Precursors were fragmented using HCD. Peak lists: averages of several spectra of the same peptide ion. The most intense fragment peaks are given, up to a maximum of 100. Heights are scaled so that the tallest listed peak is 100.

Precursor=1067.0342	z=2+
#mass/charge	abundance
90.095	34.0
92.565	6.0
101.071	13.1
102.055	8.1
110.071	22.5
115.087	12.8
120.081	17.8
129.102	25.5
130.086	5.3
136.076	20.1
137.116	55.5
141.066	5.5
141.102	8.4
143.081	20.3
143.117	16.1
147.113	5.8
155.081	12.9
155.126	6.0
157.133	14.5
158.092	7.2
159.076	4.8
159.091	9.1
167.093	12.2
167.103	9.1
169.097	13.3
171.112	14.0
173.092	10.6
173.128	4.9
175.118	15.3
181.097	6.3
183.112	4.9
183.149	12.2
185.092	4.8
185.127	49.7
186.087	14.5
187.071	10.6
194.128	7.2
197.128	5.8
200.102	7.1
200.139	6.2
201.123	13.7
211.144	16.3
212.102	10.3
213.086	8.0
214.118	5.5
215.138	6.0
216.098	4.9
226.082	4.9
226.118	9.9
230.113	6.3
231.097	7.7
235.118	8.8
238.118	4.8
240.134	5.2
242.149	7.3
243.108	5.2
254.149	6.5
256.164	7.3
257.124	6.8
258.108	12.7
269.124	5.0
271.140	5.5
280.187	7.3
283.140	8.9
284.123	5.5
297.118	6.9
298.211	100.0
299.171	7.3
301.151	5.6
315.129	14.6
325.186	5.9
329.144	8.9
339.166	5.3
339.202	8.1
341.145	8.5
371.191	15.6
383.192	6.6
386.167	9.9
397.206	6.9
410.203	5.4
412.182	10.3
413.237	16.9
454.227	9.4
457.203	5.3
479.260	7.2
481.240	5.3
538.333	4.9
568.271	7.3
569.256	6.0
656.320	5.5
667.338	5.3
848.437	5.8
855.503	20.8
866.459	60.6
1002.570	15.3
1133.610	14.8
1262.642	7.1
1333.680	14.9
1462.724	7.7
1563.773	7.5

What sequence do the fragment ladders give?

Precursor: m/z 1067.0342; charge: 2+; neutral mass: 2132.054 Da.

Reading from the C-terminal end, the y series starts at water plus a proton (19.018):
y1 185.127: +166.109 = R(+10.01)
y2 298.211: +113.084 = L/I
y3 413.237: +115.026 = D
y5 656.320: +243.083 = tentatively D + Q, or E + N, or G + W, order unknown
y7 866.459: +210.139 = tentatively L/I + P, order unknown
y8 1002.570: +136.111 = K(+8.01)
y9 1133.610: +131.040 = M
y10 1262.642: +129.032 = E
y11 1333.680: +71.038 = A
y12 1462.724: +129.044 = E
y13 1563.773: +101.049 = T
Intact peptide (MH+) less the final y ion: 569.29 = a stretch that the mass alone does not identify

The b ions, taken from the N-terminus, build up from a proton (1.007):
b2 143.081: +142.074 = a mass that would fit A + A
b3 256.164: +113.083 = L/I
b4 371.191: +115.027 = D

b 371.191 plus y 1563.773 differs from the neutral mass plus two protons by 199.10 = tentatively A + Q, order unknown

Putting the steps together: {142.074}LD{199.10}TEAEMK[Label:13C(6)15N(2)]{210.139}{243.083}DLR[Label:13C(6)15N(4)]. This is not a full sequence. Mass does not tell L from I, so L stands for either.

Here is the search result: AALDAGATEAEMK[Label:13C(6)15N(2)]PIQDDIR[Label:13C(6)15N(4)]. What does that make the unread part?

- AA: calculated 142.074, observed 142.074
- AGA: calculated 199.096, observed 199.10
- PI: calculated 210.137, observed 210.139
- QD: calculated 243.086, observed 243.083
Peptide mass: 2132.054 Da (calculated).

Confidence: very strong
Matched peaks: 101.071 -> Q immonium; 102.055 -> E immonium; 115.087 -> a2; 143.081 -> b2; 185.127 -> y1; 200.102 -> int. AGA; 212.102 -> int. GAT-H2O; 230.113 -> int. GAT; 256.164 -> b3; 298.211 -> y2; 301.151 -> int. AGAT; 315.129 -> int. DAGA; 339.202 -> int. PIQ; 371.191 -> b4; 413.237 -> y3; 454.227 -> int. PIQD; 481.240 -> b6-H2O; 569.256 -> int. PIQDD; 656.320 -> y5; 667.338 -> y11++; 848.437 -> y7-H2O; 866.459 -> y7; 1002.570 -> y8; 1133.610 -> y9; 1262.642 -> y10; 1333.680 -> y11; 1462.724 -> y12; 1563.773 -> y13